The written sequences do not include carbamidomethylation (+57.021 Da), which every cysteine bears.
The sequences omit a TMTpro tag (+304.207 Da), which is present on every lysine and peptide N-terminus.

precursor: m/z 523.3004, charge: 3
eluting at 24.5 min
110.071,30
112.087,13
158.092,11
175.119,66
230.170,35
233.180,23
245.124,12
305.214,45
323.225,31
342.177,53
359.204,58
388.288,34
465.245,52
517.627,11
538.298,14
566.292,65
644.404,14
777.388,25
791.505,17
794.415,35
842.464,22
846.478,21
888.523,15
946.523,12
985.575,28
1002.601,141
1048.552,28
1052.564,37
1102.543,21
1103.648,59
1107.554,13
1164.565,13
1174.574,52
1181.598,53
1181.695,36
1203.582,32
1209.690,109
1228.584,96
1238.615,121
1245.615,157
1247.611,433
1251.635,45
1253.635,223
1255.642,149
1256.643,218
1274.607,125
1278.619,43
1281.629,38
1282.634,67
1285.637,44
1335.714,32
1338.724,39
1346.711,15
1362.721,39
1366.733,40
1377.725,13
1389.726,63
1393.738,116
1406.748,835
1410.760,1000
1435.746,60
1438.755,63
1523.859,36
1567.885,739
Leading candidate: CTPNKPSR [probable]
Formula: C54[13C]14H116N16[15N]4O19S
Error: -0.2 ppm
Intensity explained: 25%
Bonds covered: 5 of 7
Termini: one end was not made by the enzyme
Order not fixed by the main ion series: P3-N4, P6-S7
Labelled peaks:
175.119: y1
359.204: y3
791.505: y4
1002.601: y6
1103.648: y7
465.245: b1
566.292: b2
777.388: b4
1209.690: b5
158.092: y1-NH3
245.124: y2-NH3
342.177: y3-NH3
888.523: y5-NH3
985.575: y6-NH3
538.298: a2
1181.695: a5
517.627: p-NH3³⁺
1567.885: p
112.087: R-NH3 immonium
305.214: intact tag

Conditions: Sample organism: Rattus norvegicus. The sample: material: hippocampus; time: aged (70 weeks old at start); tmt mix: ethanol gavage and water gavage rats; fraction: 10. The sample was digested using trypsin. The mass spectrometer was Q Exactive HF.